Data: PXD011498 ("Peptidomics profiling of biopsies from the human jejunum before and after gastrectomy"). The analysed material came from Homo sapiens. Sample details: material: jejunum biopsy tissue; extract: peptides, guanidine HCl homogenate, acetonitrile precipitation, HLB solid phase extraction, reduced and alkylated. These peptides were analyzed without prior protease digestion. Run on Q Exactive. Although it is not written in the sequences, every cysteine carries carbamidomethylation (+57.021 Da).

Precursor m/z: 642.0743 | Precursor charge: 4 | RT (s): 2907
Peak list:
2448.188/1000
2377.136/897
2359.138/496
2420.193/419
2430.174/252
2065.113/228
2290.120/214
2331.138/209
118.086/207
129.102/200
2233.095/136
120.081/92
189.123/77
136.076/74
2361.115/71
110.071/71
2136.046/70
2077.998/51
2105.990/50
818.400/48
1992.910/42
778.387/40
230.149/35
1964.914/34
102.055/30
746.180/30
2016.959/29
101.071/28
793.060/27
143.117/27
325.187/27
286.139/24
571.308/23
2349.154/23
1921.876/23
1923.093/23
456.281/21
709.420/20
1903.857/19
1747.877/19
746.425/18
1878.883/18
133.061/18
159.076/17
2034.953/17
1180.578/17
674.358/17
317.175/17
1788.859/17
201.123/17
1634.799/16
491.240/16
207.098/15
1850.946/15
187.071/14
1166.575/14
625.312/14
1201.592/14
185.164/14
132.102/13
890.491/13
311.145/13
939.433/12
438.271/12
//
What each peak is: 118.086 -> y1, 189.123 -> y2, 818.400 -> y8, 456.281 -> b4, 571.308 -> b5, 1634.799 -> b14, 1747.877 -> b15, 2233.095 -> b19, 2290.120 -> b20, 2377.136 -> b21, 793.060 -> b21(3+), 2448.188 -> b22, 325.187 -> b3-H2O, 438.271 -> b4-H2O, 2359.138 -> b21-H2O, 1180.578 -> b21-NH3(2+), 2430.174 -> b22-H2O, 2349.154 -> a21, 2420.193 -> a22, 159.076 -> int(SA), 230.149 -> int(TK), 102.055 -> imm E, 136.076 -> imm Y
Best match: (ac)-ATKIDKEACRAAYNLVRDDGSAV
How sure: 90%
Other contenders: n/a
Modifications: acetylation on the N-terminus
Calculated monoisotopic mass: 2564.2653 Da
Error: +1.1 ppm
Intensity explained: 71%
Bond coverage: 8 of 22
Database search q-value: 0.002
From protein: Coactosin-like protein (COTL1, Q14019)
Position in protein: 2-24
Organism: Homo sapiens
Neutral mass: 2564.268 Da
Order taken from the database: A1-I4, K6-N14, V16-D19